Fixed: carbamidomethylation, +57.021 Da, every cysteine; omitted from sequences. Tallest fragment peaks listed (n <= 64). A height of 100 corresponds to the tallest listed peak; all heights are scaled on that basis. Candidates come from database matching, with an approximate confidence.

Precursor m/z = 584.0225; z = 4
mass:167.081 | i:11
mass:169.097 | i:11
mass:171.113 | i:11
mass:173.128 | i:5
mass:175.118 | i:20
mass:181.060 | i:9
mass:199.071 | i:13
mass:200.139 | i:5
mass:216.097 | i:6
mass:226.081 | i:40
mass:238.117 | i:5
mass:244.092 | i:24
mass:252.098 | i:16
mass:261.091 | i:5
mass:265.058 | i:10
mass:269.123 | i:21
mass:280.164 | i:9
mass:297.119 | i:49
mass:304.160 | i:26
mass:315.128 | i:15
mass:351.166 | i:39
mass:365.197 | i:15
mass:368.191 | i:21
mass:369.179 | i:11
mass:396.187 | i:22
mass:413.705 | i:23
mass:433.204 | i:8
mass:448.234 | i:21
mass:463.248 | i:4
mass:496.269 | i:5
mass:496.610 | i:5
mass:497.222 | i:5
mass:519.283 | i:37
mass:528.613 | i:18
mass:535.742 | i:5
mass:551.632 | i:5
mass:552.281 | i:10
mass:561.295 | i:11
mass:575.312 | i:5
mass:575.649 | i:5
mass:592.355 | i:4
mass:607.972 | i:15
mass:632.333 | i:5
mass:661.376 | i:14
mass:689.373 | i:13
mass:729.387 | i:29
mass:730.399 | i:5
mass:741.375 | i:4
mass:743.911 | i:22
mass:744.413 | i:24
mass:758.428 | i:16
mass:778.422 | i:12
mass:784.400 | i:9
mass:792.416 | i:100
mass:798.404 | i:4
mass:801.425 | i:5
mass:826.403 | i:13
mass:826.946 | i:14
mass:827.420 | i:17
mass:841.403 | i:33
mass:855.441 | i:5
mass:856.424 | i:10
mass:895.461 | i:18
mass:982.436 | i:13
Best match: ENAVAPS[+79.9663]PVRAPAPS[+79.9663]PAKEER - 0.99
PTMs: phosphorylation on S7 and phosphorylation on S15; Formula: C93H155N29O37P2; Precursor error: -0.2 ppm; Share of listed intensity explained: 37%; Bonds covered: 9 of 20; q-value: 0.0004
Matched peaks: y1 = 175.118 | a2 = 216.097 | b2-H2O = 226.081 | b2 = 244.092 | b3-H2O = 297.119 | y2 = 304.160 | b3 = 315.128 | y6²⁺ = 365.197 | b4-H2O = 396.187 | y3 = 433.204 | y8-H3PO4²⁺ = 448.234 | y8²⁺ = 497.222 | y4 = 561.295 | internal PVRAPA = 592.355 | y5 = 632.333 | y6 = 729.387 | y14-H3PO4²⁺ = 743.911 | y14-H3PO4²⁺ isotope = 744.413 | y7-H3PO4 = 798.404 | y8-H3PO4 = 895.461

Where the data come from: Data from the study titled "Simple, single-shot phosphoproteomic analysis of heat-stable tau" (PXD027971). Species listed for the study: Macaca mulatta and Rattus norvegicus. Experimental condition: material: dorsolateral prefrontal cortex; time: 7 years of age; age group: young; extract: heat-stable fraction, TiO2 phosphopeptide enrichment. The digest was prepared with trypsin. The spectra were recorded on Q Exactive.